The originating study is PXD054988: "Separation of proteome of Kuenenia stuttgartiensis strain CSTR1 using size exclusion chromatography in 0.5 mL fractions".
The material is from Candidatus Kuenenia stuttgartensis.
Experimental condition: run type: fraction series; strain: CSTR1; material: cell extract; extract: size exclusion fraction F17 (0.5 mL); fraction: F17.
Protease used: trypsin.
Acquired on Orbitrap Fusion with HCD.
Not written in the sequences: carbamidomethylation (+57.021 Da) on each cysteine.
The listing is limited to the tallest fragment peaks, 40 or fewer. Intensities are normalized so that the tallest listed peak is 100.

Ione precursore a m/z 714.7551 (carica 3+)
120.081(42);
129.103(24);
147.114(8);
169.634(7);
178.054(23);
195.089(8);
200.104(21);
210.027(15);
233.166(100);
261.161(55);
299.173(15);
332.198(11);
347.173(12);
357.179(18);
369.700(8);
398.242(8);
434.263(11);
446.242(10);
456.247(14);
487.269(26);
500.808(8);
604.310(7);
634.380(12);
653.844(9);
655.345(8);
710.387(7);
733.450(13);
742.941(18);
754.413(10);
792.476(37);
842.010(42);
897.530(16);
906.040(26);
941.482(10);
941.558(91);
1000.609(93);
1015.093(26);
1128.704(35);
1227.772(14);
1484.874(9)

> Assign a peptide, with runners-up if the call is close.
IFAQVVEQVKPAVVSITSVK 99%

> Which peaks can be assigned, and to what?
a2 (233.166), y10 (1000.609), y18++ (941.558), b2 (261.161), immonium F (120.081), y16++ (842.010), y15++ (792.476), y11 (1128.704), y19++ (1015.093), y17++ (906.040), y1-H2O (129.103), int. AQ (200.104), y14++ (742.941), int. VEQ (357.179), y17-NH3++ (897.530), int. AQV (299.173), int. QVVE (456.247), y12 (1227.772), y7 (733.450), y6 (634.380), int. FAQ (347.173), b3 (332.198), y4 (434.263), int. FAQV (446.242), y14 (1484.874), y10++ (500.808), y1 (147.114), int. AQVV (398.242)

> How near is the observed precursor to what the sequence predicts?
Taking 714.7559 as the calculated m/z, the error equals -1.2 ppm.

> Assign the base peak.
The peak at m/z 233.166 comes from a2, that is, the first 2 residues (IF), charge 1+, minus CO.